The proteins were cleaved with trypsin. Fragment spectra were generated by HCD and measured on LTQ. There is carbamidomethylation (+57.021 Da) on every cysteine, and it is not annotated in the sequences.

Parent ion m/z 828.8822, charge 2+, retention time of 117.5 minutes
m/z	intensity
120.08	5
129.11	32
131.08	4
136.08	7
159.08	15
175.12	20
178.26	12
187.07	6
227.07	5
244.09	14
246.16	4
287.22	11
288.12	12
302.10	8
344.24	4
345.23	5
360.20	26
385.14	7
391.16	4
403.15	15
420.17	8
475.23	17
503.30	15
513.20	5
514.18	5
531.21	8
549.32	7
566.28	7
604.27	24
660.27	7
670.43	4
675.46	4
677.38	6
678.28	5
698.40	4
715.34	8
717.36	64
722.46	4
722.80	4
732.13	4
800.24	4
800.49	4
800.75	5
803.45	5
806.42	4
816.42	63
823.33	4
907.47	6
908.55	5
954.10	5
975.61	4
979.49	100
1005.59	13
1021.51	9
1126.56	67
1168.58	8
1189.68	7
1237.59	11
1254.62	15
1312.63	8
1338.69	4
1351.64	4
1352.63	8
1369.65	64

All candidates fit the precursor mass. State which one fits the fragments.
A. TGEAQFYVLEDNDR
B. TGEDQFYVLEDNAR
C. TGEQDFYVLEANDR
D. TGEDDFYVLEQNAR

It's B: TGEDQFYVLEDNAR.

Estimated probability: 0.99
Ion assignments: 175.12 = y1, 246.16 = y2, 360.20 = y3, 475.23 = y4, 604.27 = y5, 717.36 = y6, 816.42 = y7, 979.49 = y8, 1126.56 = y9, 1254.62 = y10, 1369.65 = y11, 159.08 = b2, 288.12 = b3, 403.15 = b4, 531.21 = b5, 678.28 = b6, 1237.59 = y10-NH3, 1351.64 = y11-H2O, 385.14 = b4-H2O, 513.20 = b5-H2O, 514.18 = b5-NH3, 660.27 = b6-H2O, 823.33 = b7-H2O, 131.08 = a2, 187.07 = internal GE, 244.09 = internal DQ, 302.10 = internal GED, 391.16 = internal DQF, 120.08 = F immonium, 136.08 = Y immonium